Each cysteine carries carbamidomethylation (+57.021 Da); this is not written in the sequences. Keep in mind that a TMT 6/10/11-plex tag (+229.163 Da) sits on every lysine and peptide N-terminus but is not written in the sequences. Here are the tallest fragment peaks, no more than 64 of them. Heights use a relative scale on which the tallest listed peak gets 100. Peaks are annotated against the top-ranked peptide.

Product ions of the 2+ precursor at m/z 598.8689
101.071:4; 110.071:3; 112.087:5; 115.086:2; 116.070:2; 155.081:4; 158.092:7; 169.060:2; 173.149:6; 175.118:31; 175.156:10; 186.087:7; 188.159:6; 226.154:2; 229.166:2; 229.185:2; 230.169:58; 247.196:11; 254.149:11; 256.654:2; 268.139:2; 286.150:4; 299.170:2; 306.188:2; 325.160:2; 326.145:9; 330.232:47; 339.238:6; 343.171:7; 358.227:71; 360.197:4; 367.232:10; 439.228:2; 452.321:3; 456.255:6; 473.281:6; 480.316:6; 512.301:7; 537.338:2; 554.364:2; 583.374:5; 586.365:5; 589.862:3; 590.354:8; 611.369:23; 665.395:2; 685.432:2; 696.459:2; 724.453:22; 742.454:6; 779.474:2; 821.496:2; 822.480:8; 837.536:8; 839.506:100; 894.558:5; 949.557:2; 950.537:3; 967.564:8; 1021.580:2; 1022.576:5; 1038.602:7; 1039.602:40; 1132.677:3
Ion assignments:
y1 175.12
y3 360.20
y4 473.28
y5 586.37
y6 685.43
y7 742.45
y8 839.51
b1 358.23
b3 512.30
b4 611.37
b5 724.45
b6 837.54
b7 894.56
y1-NH3 158.09
y2-NH3 286.15
y3-NH3 343.17
y4-NH3 456.26
y8-NH3 822.48
a1 330.23
a4 583.37
a5 696.46
parent-H2O++ 589.86
parent-NH3++ 590.35
internal-PG 155.08
internal-GQ 186.09
internal-PGV 254.15
internal-LGQ 299.17
internal-PGVI 367.23
internal-PGVIL 480.32
internal-PGVILG 537.34
Q immonium 101.07
R-NH3 immonium 112.09
cleaved tag 230.17
Putative IDs:
* QPGVILGQR	very strong, 99%
Calculated mass: 1195.7240 Da | Bonds covered: 8 of 8 | Source protein: Metalloendopeptidase (NEMVEDRAFT_v1g168038, A7S9K8) | Residues: 210-218 | Order not shown by the fragments: none

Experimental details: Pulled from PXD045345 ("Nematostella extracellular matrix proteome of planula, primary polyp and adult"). This one is from Nematostella vectensis. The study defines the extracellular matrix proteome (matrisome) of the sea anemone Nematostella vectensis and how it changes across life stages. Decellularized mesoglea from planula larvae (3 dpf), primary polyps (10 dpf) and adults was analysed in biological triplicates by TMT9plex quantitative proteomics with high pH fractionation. The sample: material: decellularized mesoglea (extracellular matrix). Cleaved with trypsin. MS instrument: Q Exactive.